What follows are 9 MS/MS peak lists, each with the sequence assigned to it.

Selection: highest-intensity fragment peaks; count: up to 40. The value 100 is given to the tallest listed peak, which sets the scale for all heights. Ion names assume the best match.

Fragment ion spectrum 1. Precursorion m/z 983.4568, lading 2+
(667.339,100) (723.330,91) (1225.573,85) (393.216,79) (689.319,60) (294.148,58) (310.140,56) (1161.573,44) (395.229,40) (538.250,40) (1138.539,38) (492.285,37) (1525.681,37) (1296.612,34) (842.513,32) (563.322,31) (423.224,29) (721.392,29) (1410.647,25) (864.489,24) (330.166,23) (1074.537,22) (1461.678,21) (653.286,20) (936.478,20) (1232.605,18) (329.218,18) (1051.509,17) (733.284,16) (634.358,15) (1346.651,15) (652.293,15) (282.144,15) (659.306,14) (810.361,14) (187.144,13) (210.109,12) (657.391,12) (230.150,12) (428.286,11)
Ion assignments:
294.148,y(2)
393.216,y(3)
492.285,y(4)
563.322,y(5)
634.358,y(6)
721.392,y(7)
936.478,y(9)
1051.509,y(10)
1138.539,y(11)
1225.573,y(12)
1296.612,y(13)
1410.647,y(14)
1525.681,y(15)
230.150,y(2)-CH4SO
329.218,y(3)-CH4SO
428.286,y(4)-CH4SO
657.391,y(7)-CH4SO
1074.537,y(11)-CH4SO
1161.573,y(12)-CH4SO
1232.605,y(13)-CH4SO
1346.651,y(14)-CH4SO
1461.678,y(15)-CH4SO
310.140,b(3)-H2O
423.224,b(4)-H2O
538.250,b(5)-H2O
652.293,b(6)-H2O
723.330,b(7)-H2O
810.361,b(8)-H2O
330.166,int. TLD
Ranking:
  EPTLDNASSDSQSAAVVM[+15.9949]K (confident)
Share of listed intensity explained: 73%
Bonds covered: 13 of 18
Residues whose order the peaks leave open: E1-L4, S11-Q12, M18-K19

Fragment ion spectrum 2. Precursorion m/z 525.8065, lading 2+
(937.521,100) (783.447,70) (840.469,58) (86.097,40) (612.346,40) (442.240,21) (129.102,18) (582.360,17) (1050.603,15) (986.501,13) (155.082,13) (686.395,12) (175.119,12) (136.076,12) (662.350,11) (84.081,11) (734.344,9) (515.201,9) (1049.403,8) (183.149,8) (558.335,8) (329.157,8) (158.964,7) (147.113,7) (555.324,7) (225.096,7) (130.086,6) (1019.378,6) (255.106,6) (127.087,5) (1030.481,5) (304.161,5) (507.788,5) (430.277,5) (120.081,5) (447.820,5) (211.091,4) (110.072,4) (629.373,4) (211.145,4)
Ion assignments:
175.119,y(1)
430.277,y(4)
558.335,y(5)
629.373,y(6)
686.395,y(7)
783.447,y(8)
840.469,y(9)
937.521,y(10)
211.145,b(2)
612.346,y(6)-NH3
183.149,a(2)
1050.603,precursor
127.087,int. PG-CO
155.082,int. PG
86.097,immonium L/I
Ranking:
  IPGPGAQAAIR (confident)
Share of listed intensity explained: 65%
Bonds covered: 8 of 10
Residues whose order the peaks leave open: A8-I10

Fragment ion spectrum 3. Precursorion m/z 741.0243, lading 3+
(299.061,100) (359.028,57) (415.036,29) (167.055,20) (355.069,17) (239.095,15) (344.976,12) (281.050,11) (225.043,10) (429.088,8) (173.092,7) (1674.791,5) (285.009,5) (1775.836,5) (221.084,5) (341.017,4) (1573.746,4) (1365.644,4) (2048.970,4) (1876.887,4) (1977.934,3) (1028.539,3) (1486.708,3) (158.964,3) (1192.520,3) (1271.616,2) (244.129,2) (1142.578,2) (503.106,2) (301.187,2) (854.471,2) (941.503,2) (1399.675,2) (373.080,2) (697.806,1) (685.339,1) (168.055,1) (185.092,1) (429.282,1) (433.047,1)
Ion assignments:
301.187,y(3)
429.282,y(4)
854.471,y(8)
941.503,y(9)
1028.539,y(10)
1142.578,y(11)
1271.616,y(12)
1399.675,y(14)
1486.708,y(15)
1573.746,y(16)
1674.791,y(17)
1775.836,y(18)
1876.887,y(19)
2048.970,y(21)
173.092,b(2)
244.129,b(3)
Ranking:
  TAATTTTSSGAENSSNPDVKGPK (probable)
Share of listed intensity explained: 13%
Bonds covered: 15 of 22
Residues whose order the peaks leave open: T1-A2, G10-A11, N16-V19, G21-K23

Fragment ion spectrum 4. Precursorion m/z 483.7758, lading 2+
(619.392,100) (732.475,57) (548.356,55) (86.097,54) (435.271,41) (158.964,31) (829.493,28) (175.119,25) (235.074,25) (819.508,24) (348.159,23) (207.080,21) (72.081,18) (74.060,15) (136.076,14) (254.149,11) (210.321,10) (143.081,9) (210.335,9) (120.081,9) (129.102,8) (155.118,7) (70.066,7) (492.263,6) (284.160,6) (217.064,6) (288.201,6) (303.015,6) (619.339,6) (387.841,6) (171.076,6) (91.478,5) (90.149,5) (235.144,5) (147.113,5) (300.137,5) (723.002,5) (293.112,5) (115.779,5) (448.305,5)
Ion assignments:
175.119,y(1)
288.201,y(2)
435.271,y(3)
548.356,y(4)
619.392,y(5)
732.475,y(6)
819.508,y(7)
235.074,b(2)
348.159,b(3)
171.076,b(2)-CH4SO
217.064,b(2)-H2O
284.160,b(3)-CH4SO
207.080,a(2)
86.097,immonium L/I
120.081,immonium F
Ranking:
  M[+15.9949]SLALFLR (confident)
Share of listed intensity explained: 66%
Bonds covered: 7 of 7
Residues whose order the peaks leave open: none

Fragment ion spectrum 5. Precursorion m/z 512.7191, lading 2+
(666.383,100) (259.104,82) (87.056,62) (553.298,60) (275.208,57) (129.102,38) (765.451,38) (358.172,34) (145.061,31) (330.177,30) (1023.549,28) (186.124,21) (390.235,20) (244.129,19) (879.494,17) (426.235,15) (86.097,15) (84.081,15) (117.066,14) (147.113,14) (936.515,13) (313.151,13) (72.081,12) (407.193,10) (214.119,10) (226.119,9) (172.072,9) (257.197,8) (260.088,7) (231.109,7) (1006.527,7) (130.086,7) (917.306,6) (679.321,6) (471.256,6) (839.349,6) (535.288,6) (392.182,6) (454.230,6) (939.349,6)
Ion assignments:
679.321,y(6)
839.349,y(7)
86.097,immonium L/I
87.056,immonium N
Ranking:
  ANC[+57.0215]SIC[+57.0215]GSR (probable)
Share of listed intensity explained: 10%
Bonds covered: 2 of 8
Residues whose order the peaks leave open: A1-N2, S4-R9

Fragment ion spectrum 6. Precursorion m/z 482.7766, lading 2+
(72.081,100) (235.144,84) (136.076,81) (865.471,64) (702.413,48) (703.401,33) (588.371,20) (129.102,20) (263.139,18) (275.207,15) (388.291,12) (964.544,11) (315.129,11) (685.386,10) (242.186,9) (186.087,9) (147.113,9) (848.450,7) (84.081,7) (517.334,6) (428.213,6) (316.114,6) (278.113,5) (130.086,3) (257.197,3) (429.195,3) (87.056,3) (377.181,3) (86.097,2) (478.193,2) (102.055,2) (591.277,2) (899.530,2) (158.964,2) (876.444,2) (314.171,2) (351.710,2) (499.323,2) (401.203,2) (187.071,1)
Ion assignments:
147.113,y(1)
275.207,y(2)
388.291,y(3)
517.334,y(4)
588.371,y(5)
702.413,y(6)
351.710,y(6)^2
865.471,y(7)
263.139,b(2)
377.181,b(3)
129.102,y(1)-H2O
130.086,y(1)-NH3
257.197,y(2)-H2O
499.323,y(4)-H2O
685.386,y(6)-NH3
848.450,y(7)-NH3
235.144,a(2)
964.544,precursor
186.087,int. NA
242.186,int. LK
278.113,int. YN
314.171,int. AEL
315.129,int. NAE
428.213,int. NAEL
478.193,int. YNAE
72.081,immonium V
84.081,immonium K-NH3
86.097,immonium L/I
87.056,immonium N
102.055,immonium E
136.076,immonium Y
Ranking:
  VYNAELKK (confident)
Share of listed intensity explained: 92%
Bonds covered: 7 of 7
Residues whose order the peaks leave open: none

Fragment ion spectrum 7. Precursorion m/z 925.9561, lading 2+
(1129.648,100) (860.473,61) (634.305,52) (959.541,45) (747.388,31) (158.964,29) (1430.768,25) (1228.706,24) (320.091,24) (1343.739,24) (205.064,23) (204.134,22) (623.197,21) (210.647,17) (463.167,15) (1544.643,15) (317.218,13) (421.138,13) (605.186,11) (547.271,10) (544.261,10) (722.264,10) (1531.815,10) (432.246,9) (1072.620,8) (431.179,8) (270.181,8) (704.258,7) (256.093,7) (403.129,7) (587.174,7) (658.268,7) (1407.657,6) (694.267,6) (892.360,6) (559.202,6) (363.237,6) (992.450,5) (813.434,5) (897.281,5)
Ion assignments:
204.134,y(2)
317.218,y(3)
432.246,y(4)
547.271,y(5)
634.305,y(6)
747.388,y(7)
860.473,y(8)
959.541,y(9)
1072.620,y(10)
1129.648,y(11)
1228.706,y(12)
1343.739,y(13)
1430.768,y(14)
1531.815,y(15)
205.064,b(2)
320.091,b(3)
421.138,b(4)
623.197,b(6)
722.264,b(7)
256.093,b(3)-CH4SO
403.129,b(4)-H2O
559.202,b(6)-CH4SO
605.186,b(6)-H2O
658.268,b(7)-CH4SO
704.258,b(7)-H2O
694.267,a(7)
270.181,int. VGL
431.179,int. LSDD
Ranking:
  M[+15.9949]GDTSDVGLVLLSDDIGK (confident)
Share of listed intensity explained: 82%
Bonds covered: 15 of 17
Residues whose order the peaks leave open: M1-G2, G17-K18

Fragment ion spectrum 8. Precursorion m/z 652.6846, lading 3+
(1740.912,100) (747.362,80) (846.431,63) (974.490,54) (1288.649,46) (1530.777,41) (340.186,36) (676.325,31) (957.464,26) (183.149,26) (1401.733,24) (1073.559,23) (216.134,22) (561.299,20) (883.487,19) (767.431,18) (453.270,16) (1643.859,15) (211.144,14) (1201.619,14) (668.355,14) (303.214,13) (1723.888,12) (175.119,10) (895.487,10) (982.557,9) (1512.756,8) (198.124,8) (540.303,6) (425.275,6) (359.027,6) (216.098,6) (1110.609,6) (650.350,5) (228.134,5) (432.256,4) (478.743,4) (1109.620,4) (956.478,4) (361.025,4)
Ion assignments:
175.119,y(1)
303.214,y(2)
432.256,y(3)
561.299,y(4)
676.325,y(5)
747.362,y(6)
846.431,y(7)
974.490,y(8)
1073.559,y(9)
1201.619,y(10)
1288.649,y(11)
1401.733,y(12)
1530.777,y(13)
1643.859,y(14)
1740.912,y(15)
216.134,b(2)
883.487,b(8)
982.557,b(9)
1110.609,b(10)
956.478,y(8)-H2O
957.464,y(8)-NH3
478.743,y(8)-H2O^2
1512.756,y(13)-H2O
1723.888,y(15)-NH3
198.124,b(2)-H2O
183.149,int. PI-CO
211.144,int. PI
216.098,int. SQ
228.134,int. QV
340.186,int. PIE
453.270,int. PIEI
540.303,int. PIEIS
Ranking:
  SKPIEISQVQVADEEKR (confident)
Share of listed intensity explained: 92%
Bonds covered: 15 of 16
Residues whose order the peaks leave open: S1-K2

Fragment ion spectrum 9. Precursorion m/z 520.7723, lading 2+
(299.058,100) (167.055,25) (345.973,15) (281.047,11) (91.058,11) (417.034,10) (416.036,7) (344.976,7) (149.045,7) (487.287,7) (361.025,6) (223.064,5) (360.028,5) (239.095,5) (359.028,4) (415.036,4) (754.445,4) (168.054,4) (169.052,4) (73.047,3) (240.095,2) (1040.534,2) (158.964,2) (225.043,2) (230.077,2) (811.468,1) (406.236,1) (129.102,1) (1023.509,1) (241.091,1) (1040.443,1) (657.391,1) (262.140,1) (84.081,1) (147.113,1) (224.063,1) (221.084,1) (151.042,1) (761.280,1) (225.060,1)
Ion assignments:
147.113,y(1)
262.140,y(2)
487.287,y(4)
657.391,y(6)
754.445,y(7)
811.468,y(8)
406.236,y(8)^2
230.077,b(2)
129.102,y(1)-H2O
1040.534,precursor
84.081,immonium K-NH3
Ranking:
  DNGPGIPKDK (probable)
Share of listed intensity explained: 9%
Bonds covered: 6 of 9
Residues whose order the peaks leave open: D1-N2, G5-I6, P7-K8

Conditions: The analysed material came from Nitrososphaera viennensis EN76. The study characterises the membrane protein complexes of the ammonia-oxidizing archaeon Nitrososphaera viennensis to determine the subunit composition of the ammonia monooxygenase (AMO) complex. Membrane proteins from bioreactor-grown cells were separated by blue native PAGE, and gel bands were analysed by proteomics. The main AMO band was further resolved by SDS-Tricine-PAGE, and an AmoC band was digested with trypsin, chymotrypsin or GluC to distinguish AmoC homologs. The enzyme used for digestion was trypsin. Acquisition was done on Q Exactive HF. Fragment m/z values are singly charged equivalents where a charge could be assigned, and as recorded otherwise.